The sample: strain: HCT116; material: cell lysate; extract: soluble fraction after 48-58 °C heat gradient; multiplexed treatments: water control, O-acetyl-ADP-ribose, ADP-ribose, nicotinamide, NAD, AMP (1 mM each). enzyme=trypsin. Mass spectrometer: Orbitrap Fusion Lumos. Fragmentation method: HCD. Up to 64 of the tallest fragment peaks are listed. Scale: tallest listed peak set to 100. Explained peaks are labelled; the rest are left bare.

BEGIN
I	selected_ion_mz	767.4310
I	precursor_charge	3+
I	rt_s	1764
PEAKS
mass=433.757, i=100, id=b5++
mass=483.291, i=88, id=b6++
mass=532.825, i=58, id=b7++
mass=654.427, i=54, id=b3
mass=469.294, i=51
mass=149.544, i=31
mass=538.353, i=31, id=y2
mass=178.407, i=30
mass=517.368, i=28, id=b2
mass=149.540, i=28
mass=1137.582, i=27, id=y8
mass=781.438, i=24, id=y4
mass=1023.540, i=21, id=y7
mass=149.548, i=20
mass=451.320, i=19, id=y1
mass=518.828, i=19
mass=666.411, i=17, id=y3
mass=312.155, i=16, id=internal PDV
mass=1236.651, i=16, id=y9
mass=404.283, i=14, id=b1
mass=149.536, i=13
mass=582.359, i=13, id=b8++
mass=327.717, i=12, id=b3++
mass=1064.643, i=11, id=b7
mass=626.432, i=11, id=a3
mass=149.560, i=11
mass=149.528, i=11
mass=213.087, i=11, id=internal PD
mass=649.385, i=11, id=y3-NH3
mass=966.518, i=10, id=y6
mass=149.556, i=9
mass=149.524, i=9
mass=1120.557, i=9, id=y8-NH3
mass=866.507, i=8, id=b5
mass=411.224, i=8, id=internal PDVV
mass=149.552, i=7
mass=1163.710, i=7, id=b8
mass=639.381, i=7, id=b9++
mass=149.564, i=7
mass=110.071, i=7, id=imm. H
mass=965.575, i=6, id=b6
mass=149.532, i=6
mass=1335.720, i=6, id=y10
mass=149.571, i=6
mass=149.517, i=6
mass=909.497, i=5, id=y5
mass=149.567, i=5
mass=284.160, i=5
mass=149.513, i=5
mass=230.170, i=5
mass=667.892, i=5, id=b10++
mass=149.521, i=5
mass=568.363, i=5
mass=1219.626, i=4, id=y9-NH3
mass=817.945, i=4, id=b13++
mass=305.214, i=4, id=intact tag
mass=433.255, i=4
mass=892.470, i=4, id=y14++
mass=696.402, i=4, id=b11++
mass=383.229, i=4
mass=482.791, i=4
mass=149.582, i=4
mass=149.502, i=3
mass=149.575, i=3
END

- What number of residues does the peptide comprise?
  Residue count: 16.

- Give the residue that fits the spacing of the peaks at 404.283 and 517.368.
  The residue matching the gap of 113.085 is leucine or isoleucine (L/I), residue mass 113.084.

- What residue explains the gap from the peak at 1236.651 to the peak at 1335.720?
  The gap is 99.069, which matches valine (V), residue mass 99.068.

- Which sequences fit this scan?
  (tmtpro)-VIHPDVVVNGGQDQSK(tmtpro)
Match confidence: very strong, 99%

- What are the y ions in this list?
  y1, y2, y3, y4, y5, y6, y7, y8, y9, y10 and y14.